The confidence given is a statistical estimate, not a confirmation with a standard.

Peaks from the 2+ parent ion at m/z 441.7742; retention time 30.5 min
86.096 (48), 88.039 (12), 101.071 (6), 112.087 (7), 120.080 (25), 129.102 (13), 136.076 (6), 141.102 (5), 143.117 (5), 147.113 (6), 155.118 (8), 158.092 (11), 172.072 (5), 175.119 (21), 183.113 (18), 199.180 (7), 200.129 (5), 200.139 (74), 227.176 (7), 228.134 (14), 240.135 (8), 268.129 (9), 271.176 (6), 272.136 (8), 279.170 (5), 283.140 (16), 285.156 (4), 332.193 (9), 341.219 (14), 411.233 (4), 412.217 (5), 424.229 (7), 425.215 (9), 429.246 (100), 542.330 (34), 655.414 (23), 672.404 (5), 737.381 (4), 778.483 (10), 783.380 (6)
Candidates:
1. NLLLPGQK (0.99)
Modifications: none
Intensity explained: 65%
Bond coverage: 5 of 7
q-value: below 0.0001
Neutral mass: 881.534 Da
Annotated peaks: {"86.096": "imm L/I", "101.071": "imm Q", "129.102": "y1-H2O", "147.113": "y1", "199.180": "int(LL-CO)", "200.139": "a2", "227.176": "int(LL)", "228.134": "b2", "283.140": "int(PGQ)", "332.193": "y3", "341.219": "b3", "411.233": "y4-H2O", "412.217": "y4-NH3", "429.246": "y4", "542.330": "y5", "655.414": "y6"}

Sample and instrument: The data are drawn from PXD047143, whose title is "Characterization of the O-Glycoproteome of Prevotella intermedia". Material from Prevotella intermedia ATCC 25611 = DSM 20706 was analysed. The sample: strain: ATCC 25611. The digesting enzyme was trypsin. Data were collected on Orbitrap Fusion Lumos.